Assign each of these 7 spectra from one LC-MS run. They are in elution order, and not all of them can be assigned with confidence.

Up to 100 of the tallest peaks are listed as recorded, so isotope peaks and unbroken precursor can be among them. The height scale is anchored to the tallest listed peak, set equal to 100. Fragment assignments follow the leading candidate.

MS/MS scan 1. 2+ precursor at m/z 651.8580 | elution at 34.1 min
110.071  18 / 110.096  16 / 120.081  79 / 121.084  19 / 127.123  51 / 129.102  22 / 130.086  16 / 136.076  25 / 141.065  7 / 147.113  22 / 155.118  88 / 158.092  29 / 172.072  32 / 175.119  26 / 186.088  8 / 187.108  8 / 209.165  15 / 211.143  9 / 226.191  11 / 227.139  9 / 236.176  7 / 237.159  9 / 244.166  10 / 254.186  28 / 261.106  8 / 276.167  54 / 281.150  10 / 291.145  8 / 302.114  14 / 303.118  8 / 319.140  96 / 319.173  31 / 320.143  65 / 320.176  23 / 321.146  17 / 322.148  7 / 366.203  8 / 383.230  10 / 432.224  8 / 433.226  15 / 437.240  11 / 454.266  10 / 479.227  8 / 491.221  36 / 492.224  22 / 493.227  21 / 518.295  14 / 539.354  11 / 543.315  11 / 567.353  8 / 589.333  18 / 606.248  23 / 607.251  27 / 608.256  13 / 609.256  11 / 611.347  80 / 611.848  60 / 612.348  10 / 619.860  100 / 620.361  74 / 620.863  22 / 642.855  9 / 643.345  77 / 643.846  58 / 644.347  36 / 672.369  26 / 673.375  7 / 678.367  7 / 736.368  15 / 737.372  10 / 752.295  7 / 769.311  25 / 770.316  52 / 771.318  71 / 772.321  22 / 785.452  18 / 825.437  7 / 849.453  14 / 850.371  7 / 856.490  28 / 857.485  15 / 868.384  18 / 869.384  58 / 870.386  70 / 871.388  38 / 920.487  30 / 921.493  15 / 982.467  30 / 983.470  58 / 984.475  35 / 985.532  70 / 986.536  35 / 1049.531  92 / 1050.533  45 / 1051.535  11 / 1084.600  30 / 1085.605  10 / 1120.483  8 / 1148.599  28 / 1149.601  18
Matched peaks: 175.119 [y1] | 276.167 [y2] | 518.295 [y4] | 589.333 [y5] | 736.368 [y6] | 849.453 [y7] | 920.487 [y8] | 1049.531 [y9] | 1148.599 [y10] | 155.118 [b1] | 254.186 [b2] | 383.230 [b3] | 454.266 [b4] | 567.353 [b5] | 158.092 [y1-NH3] | 672.369 [y6-CH4SO] | 785.452 [y7-CH4SO] | 856.490 [y8-CH4SO] | 985.532 [y9-CH4SO] | 1084.600 [y10-CH4SO] | 236.176 [b2-H2O] | 237.159 [b2-NH3] | 366.203 [b3-NH3] | 437.240 [b4-NH3] | 127.123 [a1] | 226.191 [a2] | 539.354 [a5] | 619.860 [prec-CH4SO 2+] | 642.855 [prec-H2O 2+] | 643.345 [prec-NH3 2+] | 620.361 [prec-CH4SO 2+ 13C] | 620.863 [prec-CH4SO 2+ 13C2] | 643.846 [prec-NH3 2+ 13C] | 644.347 [prec-NH3 2+ 13C2] | 673.375 [y6-CH4SO 13C] | 737.372 [y6 13C] | 921.493 [y8 13C] | 986.536 [y9-CH4SO 13C] | 1050.533 [y9 13C] | 1051.535 [y9 13C2] | 1085.605 [y10-CH4SO 13C] | 1149.601 [y10 13C]
Top candidate: (+26)-KVEAIM(ox)AIETR - 90%

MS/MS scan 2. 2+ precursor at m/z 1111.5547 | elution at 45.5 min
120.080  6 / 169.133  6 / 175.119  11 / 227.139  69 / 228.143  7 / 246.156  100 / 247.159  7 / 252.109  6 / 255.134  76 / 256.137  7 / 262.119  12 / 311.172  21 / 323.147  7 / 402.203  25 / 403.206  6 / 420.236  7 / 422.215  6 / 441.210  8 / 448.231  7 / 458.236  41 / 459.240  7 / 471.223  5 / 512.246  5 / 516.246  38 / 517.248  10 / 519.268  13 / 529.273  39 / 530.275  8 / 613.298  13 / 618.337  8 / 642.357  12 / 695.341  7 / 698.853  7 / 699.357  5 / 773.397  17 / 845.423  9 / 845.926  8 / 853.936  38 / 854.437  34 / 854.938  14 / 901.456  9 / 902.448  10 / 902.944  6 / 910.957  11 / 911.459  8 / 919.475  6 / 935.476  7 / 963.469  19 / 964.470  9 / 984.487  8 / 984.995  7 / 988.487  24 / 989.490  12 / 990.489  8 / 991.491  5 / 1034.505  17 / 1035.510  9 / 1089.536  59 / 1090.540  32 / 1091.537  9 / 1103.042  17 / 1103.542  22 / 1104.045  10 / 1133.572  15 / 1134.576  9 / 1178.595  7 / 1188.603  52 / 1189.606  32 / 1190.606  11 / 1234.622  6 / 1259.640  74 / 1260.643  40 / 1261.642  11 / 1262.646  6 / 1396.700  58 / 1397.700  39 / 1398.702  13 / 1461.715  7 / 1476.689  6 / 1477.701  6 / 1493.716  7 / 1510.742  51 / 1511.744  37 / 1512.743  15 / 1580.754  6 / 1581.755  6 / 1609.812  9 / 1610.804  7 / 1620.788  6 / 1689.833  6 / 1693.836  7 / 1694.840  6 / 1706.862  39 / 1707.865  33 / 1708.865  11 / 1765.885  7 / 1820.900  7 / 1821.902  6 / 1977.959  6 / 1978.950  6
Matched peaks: 175.119 [y1] | 246.156 [y2] | 458.236 [y4] | 529.273 [y5] | 642.357 [y6] | 773.397 [y7] | 901.456 [y8] | 988.487 [y9] | 1089.536 [y10] | 1188.603 [y11] | 1259.640 [y12] | 1396.700 [y13] | 698.853 [y13 2+] | 1510.742 [y14] | 1609.812 [y15] | 1706.862 [y16] | 853.936 [y16 2+] | 1820.900 [y17] | 910.957 [y17 2+] | 984.487 [y18 2+] | 255.134 [b2] | 402.203 [b3] | 516.246 [b4] | 613.298 [b5] | 963.469 [b8] | 1034.505 [b9] | 1133.572 [b10] | 1234.622 [b11] | 1580.754 [b14] | 1693.836 [b15] | 441.210 [y4-NH3] | 512.246 [y5-NH3] | 1493.716 [y14-NH3] | 1689.833 [y16-NH3] | 845.423 [y16-NH3 2+] | 902.448 [y17-NH3 2+] | 695.341 [b6-NH3] | 227.139 [a2] | 935.476 [a8] | 1103.042 [prec-NH3 2+] | 252.109 [internal-NH] | 262.119 [internal-FN] | 311.172 [internal-NPV] | 323.147 [internal-NHA] | 422.215 [internal-VNHA] | 448.231 [internal-PVNH] | 519.268 [internal-PVNHA] | 618.337 [internal-PVNHAV] | 120.080 [immonium F] | 228.143 [a2 13C] | 247.159 [y2 13C] | 256.137 [b2 13C] | 403.206 [b3 13C] | 459.240 [y4 13C] | 517.248 [b4 13C] | 530.275 [y5 13C] | 699.357 [y13 2+ 13C] | 845.926 [y16-NH3 2+ 13C] | 854.437 [y16 2+ 13C] | 854.938 [y16 2+ 13C2] | 902.944 [y17-NH3 2+ 13C] | 911.459 [y17 2+ 13C] | 964.470 [b8 13C] | 984.995 [y18 2+ 13C] | 989.490 [y9 13C] | 990.489 [y9 13C2] | 991.491 [y9 13C3] | 1035.510 [b9 13C] | 1090.540 [y10 13C] | 1091.537 [y10 13C2] | 1103.542 [prec-NH3 2+ 13C] | 1104.045 [prec-NH3 2+ 13C2] | 1134.576 [b10 13C] | 1189.606 [y11 13C] | 1190.606 [y11 13C2] | 1260.643 [y12 13C] | 1261.642 [y12 13C2] | 1262.646 [y12 13C3] | 1397.700 [y13 13C] | 1398.702 [y13 13C2] | 1511.744 [y14 13C] | 1512.743 [y14 13C2] | 1581.755 [b14 13C] | 1610.804 [y15 13C] | 1694.840 [b15 13C] | 1707.865 [y16 13C] | 1708.865 [y16 13C2] | 1821.902 [y17 13C]
Top candidate: (+26)-DIFNPVNHAVTSQMIAPDAR - 70%

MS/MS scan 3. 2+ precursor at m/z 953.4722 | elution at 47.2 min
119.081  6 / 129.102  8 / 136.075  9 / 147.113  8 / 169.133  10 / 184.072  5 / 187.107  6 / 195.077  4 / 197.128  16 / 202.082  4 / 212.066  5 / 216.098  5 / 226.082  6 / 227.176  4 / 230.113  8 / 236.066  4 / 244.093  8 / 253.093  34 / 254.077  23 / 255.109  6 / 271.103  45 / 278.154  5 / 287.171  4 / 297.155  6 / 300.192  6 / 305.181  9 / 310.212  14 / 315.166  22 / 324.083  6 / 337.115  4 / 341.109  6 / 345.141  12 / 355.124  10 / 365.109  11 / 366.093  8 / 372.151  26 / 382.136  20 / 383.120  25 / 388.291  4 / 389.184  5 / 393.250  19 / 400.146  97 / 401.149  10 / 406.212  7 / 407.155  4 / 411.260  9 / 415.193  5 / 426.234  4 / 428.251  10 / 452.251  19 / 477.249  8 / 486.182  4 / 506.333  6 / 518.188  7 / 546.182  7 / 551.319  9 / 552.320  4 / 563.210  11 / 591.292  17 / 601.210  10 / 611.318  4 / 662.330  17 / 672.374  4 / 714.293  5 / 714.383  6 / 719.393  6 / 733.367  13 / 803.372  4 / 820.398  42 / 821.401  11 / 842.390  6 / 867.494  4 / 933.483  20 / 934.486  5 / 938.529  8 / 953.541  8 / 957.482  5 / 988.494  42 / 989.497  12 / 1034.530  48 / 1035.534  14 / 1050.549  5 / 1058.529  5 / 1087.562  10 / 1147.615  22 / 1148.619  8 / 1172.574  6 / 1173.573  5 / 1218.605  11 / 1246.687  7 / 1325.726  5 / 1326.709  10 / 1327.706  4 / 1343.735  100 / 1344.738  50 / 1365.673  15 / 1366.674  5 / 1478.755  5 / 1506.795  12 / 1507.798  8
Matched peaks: 147.113 [y1] | 278.154 [y2] | 406.212 [y3] | 477.249 [y4] | 591.292 [y5] | 662.330 [y6] | 733.367 [y7] | 820.398 [y8] | 933.483 [y9] | 1034.530 [y10] | 1147.615 [y11] | 1246.687 [y12] | 1343.735 [y13] | 672.374 [y13 2+] | 1506.795 [y14] | 271.103 [b2] | 400.146 [b3] | 563.210 [b4] | 129.102 [y1-H2O] | 389.184 [y3-NH3] | 803.372 [y8-NH3] | 1325.726 [y13-H2O] | 1326.709 [y13-NH3] | 253.093 [b2-H2O] | 254.077 [b2-NH3] | 382.136 [b3-H2O] | 383.120 [b3-NH3] | 546.182 [b4-NH3] | 372.151 [a3] | 169.133 [internal-PV-CO] | 197.128 [internal-PV] | 216.098 [internal-NE-CO] | 226.082 [internal-NE-H2O] | 230.113 [internal-SAA] | 244.093 [internal-NE] | 310.212 [internal-PVI] | 407.155 [internal-NEY] | 411.260 [internal-PVIT] | 136.075 [immonium Y] | 401.149 [b3 13C] | 821.401 [y8 13C] | 934.486 [y9 13C] | 1035.534 [y10 13C] | 1148.619 [y11 13C] | 1327.706 [y13-NH3 13C] | 1344.738 [y13 13C] | 1507.798 [y14 13C]
Top candidate: (ac)-NNEYPVITISAANAQMK - 45%

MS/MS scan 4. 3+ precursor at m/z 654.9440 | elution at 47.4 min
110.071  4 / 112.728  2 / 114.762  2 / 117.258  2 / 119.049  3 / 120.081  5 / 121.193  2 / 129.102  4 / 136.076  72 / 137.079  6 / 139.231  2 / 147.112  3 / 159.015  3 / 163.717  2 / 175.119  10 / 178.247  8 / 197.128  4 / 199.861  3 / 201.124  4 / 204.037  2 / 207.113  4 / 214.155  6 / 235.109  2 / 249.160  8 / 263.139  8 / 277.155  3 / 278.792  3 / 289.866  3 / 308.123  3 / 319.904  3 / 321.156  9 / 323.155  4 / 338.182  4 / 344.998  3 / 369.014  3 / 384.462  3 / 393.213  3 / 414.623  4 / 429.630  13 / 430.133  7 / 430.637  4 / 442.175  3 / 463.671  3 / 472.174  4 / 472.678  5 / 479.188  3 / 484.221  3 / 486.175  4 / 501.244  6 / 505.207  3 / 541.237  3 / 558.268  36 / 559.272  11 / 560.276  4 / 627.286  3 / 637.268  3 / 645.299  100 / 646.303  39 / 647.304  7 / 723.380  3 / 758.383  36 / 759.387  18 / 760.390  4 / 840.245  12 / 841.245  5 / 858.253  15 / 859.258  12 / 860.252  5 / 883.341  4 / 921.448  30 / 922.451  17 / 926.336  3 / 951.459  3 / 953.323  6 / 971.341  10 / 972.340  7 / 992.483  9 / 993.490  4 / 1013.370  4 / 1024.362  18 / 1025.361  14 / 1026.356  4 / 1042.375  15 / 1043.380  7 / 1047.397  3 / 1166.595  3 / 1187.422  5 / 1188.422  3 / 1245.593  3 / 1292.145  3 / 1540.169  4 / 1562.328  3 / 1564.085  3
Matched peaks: 175.119 [y1] | 338.182 [y2] | 501.244 [y3] | 558.268 [y4] | 645.299 [y5] | 323.155 [y5 2+] | 758.383 [y6] | 921.448 [y7] | 992.483 [y8] | 858.253 [b7] | 971.341 [b8] | 1042.375 [b9] | 321.156 [y2-NH3] | 484.221 [y3-NH3] | 541.237 [y4-NH3] | 627.286 [y5-H2O] | 840.245 [b7-H2O] | 953.323 [b8-H2O] | 1024.362 [b9-H2O] | 1187.422 [b10-H2O] | 214.155 [a2] | 201.124 [internal-LS] | 207.113 [internal-AY-CO] | 235.109 [internal-AY] | 249.160 [internal-YL-CO] | 277.155 [internal-YL] | 308.123 [internal-SGY] | 136.076 [immonium Y] | 137.079 [immonium Y 13C] | 559.272 [y4 13C] | 560.276 [y4 13C2] | 646.303 [y5 13C] | 647.304 [y5 13C2] | 759.387 [y6 13C] | 760.390 [y6 13C2] | 841.245 [b7-H2O 13C] | 859.258 [b7 13C] | 922.451 [y7 13C] | 972.340 [b8 13C] | 993.490 [y8 13C] | 1025.361 [b9-H2O 13C] | 1026.356 [b9-H2O 13C2] | 1043.380 [b9 13C] | 1188.422 [b10-H2O 13C]
Top candidate: QLVSDM(ox)DLAYLSGYYR with an iron(III) ion in place of three protons (+52.911 Da) (unlocalised) - 90%

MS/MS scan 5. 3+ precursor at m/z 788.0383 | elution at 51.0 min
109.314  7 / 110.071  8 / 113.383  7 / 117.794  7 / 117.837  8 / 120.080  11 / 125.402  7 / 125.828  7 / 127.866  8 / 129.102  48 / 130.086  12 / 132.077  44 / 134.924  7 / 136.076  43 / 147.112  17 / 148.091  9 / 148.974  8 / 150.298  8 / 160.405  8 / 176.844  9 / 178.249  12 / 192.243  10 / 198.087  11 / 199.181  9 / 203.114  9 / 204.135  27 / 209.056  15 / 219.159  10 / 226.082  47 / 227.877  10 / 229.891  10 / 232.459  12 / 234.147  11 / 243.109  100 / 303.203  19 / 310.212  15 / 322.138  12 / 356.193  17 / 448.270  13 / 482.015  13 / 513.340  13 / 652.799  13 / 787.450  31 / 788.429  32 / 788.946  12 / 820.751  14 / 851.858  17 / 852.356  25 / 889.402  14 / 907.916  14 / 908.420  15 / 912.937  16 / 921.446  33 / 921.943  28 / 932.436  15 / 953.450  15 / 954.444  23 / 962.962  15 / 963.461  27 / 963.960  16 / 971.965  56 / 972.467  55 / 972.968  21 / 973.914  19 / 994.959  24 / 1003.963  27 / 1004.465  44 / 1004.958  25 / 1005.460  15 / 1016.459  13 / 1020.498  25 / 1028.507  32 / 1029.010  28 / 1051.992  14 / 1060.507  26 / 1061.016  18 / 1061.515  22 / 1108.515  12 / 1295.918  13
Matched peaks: 147.112 [y1] | 204.135 [y2] | 303.203 [y3] | 513.340 [y5] | 1003.963 [y18 2+] | 1060.507 [y19 2+] | 243.109 [b2] | 356.193 [b3] | 129.102 [y1-H2O] | 130.086 [y1-NH3] | 971.965 [y18-CH4SO 2+] | 994.959 [y18-H2O 2+] | 1028.507 [y19-CH4SO 2+] | 1051.992 [y19-NH3 2+] | 226.082 [b2-NH3] | 310.212 [internal-PIV] | 322.138 [internal-TGY] | 120.080 [immonium F] | 136.076 [immonium Y] | 972.467 [y18-CH4SO 2+ 13C] | 972.968 [y18-CH4SO 2+ 13C2] | 1004.465 [y18 2+ 13C] | 1004.958 [y18 2+ 13C2] | 1005.460 [y18 2+ 13C3] | 1029.010 [y19-CH4SO 2+ 13C] | 1061.016 [y19 2+ 13C] | 1061.515 [y19 2+ 13C2]
Top candidate: NQITGYLVDNDGM(ox)INFPIVGK + a calcium ion in place of two protons (+37.947 Da) (site open) - 40%

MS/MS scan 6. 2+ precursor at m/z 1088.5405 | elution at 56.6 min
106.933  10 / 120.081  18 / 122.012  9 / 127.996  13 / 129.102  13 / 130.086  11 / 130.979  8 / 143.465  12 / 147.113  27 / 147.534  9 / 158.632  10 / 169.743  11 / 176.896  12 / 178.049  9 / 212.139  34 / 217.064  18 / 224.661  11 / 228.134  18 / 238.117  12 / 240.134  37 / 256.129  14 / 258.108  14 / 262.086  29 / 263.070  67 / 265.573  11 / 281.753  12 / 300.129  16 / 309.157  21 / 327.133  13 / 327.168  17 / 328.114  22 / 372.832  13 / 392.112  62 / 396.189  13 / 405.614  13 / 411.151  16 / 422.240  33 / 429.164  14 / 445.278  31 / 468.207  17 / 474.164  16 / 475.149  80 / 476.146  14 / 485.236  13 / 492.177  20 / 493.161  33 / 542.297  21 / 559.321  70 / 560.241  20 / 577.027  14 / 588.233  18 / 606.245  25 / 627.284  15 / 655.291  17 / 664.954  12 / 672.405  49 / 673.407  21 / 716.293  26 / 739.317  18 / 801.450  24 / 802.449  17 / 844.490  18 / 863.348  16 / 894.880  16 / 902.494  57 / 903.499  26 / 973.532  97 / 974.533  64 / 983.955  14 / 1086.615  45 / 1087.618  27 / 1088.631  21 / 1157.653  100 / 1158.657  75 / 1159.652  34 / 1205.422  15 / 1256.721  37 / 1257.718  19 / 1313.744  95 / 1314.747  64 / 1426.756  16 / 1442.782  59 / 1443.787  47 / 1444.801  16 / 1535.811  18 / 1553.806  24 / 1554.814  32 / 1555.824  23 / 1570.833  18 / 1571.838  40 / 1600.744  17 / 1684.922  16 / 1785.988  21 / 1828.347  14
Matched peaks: 147.113 [y1] | 445.278 [y4] | 559.321 [y5] | 672.405 [y6] | 801.450 [y7] | 902.494 [y8] | 973.532 [y9] | 1086.615 [y10] | 1157.653 [y11] | 1256.721 [y12] | 1313.744 [y13] | 1442.782 [y14] | 1570.833 [y15] | 263.070 [b2] | 392.112 [b3] | 493.161 [b4] | 606.245 [b5] | 863.348 [b7] | 129.102 [y1-H2O] | 130.086 [y1-NH3] | 542.297 [y5-NH3] | 1553.806 [y15-NH3] | 328.114 [b3-CH4SO] | 429.164 [b4-CH4SO] | 475.149 [b4-H2O] | 588.233 [b5-H2O] | 716.293 [b6-H2O] | 1600.744 [b15-NH3] | 228.134 [internal-IN] | 258.108 [internal-QE] | 300.129 [internal-NNA] | 673.407 [y6 13C] | 802.449 [y7 13C] | 903.499 [y8 13C] | 974.533 [y9 13C] | 1087.618 [y10 13C] | 1088.631 [y10 13C2] | 1158.657 [y11 13C] | 1159.652 [y11 13C2] | 1257.718 [y12 13C] | 1314.747 [y13 13C] | 1443.787 [y14 13C] | 1444.801 [y14 13C2] | 1554.814 [y15-NH3 13C] | 1555.824 [y15-NH3 13C2]
Top candidate: M(ox)N(deam)ETLQEGVALATEINNALK - 99%

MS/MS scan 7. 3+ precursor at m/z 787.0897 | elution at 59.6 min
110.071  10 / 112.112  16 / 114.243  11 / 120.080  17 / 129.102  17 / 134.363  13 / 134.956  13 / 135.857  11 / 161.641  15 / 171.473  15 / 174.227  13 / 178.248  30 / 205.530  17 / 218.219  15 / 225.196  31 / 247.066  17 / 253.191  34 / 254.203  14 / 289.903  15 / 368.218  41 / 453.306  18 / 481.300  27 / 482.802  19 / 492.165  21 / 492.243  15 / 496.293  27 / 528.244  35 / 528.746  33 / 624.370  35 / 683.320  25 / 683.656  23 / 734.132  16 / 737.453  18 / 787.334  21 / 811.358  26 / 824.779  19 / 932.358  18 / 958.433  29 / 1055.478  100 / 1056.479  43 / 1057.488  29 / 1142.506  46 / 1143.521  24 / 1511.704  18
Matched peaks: 811.358 [y8] | 958.433 [y9] | 1055.478 [y10] | 528.244 [y10 2+] | 1142.506 [y11] | 253.191 [b2] | 368.218 [b3] | 481.300 [b4] | 496.293 [b9 2+] | 129.102 [y1-H2O] | 112.112 [a1] | 225.196 [a2] | 453.306 [a4] | 120.080 [immonium F] | 528.746 [y10 2+ 13C] | 1056.479 [y10 13C] | 1057.488 [y10 13C2]
Top candidate: (+26)-IIDIKPDGLLLSPFENSGGYGK - 40%

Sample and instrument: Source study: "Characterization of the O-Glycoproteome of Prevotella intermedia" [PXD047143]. Species of origin: Prevotella intermedia ATCC 25611 = DSM 20706. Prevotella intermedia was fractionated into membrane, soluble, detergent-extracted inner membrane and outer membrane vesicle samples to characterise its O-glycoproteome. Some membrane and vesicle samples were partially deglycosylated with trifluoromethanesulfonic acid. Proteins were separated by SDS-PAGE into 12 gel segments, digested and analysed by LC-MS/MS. Recorded for this sample: strain: ATCC 25611. Digestion protease: trypsin. Spectrometer: Orbitrap Fusion Lumos.